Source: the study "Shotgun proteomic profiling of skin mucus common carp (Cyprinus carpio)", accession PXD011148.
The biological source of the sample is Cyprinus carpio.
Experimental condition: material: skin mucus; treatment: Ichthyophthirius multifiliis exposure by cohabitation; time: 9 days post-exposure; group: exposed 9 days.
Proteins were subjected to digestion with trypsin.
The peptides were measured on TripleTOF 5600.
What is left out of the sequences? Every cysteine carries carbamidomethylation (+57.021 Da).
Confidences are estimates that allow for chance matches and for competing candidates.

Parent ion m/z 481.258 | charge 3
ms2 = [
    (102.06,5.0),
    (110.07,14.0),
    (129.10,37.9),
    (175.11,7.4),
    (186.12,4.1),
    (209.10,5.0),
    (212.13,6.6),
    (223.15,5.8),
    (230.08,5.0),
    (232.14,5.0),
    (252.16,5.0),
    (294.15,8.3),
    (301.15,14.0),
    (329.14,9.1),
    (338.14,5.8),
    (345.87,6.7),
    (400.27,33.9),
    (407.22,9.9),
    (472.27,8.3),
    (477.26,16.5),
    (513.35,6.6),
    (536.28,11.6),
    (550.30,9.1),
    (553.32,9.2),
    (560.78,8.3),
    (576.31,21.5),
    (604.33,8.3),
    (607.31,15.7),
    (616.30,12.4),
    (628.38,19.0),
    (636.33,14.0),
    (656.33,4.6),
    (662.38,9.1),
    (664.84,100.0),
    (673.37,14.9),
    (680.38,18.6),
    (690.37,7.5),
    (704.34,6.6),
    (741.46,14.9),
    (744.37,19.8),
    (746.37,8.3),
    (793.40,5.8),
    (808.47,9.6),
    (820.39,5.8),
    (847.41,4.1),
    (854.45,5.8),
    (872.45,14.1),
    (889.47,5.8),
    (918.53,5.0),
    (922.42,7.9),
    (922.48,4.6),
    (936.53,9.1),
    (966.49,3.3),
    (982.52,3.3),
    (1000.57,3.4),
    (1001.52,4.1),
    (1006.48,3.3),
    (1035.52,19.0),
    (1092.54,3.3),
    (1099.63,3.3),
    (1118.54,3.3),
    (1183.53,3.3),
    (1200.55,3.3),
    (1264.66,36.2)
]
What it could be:
1. IGGDVQKHAELM[Oxidation]K | 0.90
Formula: C61H104N18O20S
Matched intensity: 51%
Bonds covered: 9 of 12
Neutral mass: 1440.752 Da
Assignments: 294.15 [y2], 536.28 [y4], 607.31 [y5], 744.37 [y6], 872.45 [y7], 550.30 [y9²⁺], 636.33 [y11²⁺], 664.84 [y12²⁺], 1035.52 [b10], 129.10 [y1-H2O], 808.47 [y7-CH4SO], 854.45 [y7-H2O], 936.53 [y8-CH4SO], 982.52 [y8-H2O], 1264.66 [y12-CH4SO], 656.33 [y12-NH3²⁺], 680.38 [b7-H2O], 230.08 [internal GGD], 329.14 [internal GGDV], 102.06 [imm(E)], 110.07 [imm(H)]